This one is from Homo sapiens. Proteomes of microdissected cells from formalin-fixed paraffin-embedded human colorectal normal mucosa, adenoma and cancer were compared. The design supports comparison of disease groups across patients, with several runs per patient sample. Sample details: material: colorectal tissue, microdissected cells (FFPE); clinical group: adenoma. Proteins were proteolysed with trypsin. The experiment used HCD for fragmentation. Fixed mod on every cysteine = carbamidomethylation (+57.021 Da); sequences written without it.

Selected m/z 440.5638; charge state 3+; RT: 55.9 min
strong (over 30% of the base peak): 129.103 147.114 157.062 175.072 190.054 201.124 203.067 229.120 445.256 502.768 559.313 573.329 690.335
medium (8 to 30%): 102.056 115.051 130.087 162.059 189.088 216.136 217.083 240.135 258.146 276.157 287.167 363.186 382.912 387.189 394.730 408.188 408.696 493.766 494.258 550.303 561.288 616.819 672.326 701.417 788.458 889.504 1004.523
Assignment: SDLDTSKPLSEK
ID confidence: 99%
Mods: none | Elemental formula: C55H94N14O23 | Calculated mass: 1318.6616 Da | Mass error: +6.0 ppm | Bond coverage: 10 of 11 | Precursor neutral mass: 1318.670 Da
Fragment matches: y1 (147.11); y2 (276.16); y3 (363.19); y5 (573.33); y5^2 (287.17); y6 (701.42); y7 (788.46); y7^2 (394.73); y8 (889.50); y8^2 (445.26); y9 (1004.52); y9^2 (502.77); y10^2 (559.31); y11^2 (616.82); b2 (203.07); y1-18 (129.10); y1-17 (130.09); y2-18 (258.15); y9-18^2 (493.77); y9-17^2 (494.26); y10-18^2 (550.30); a2 (175.07); TS internal (189.09); LS internal (201.12); SK internal (216.14); DT internal (217.08); DL internal (229.12); immonium E (102.06)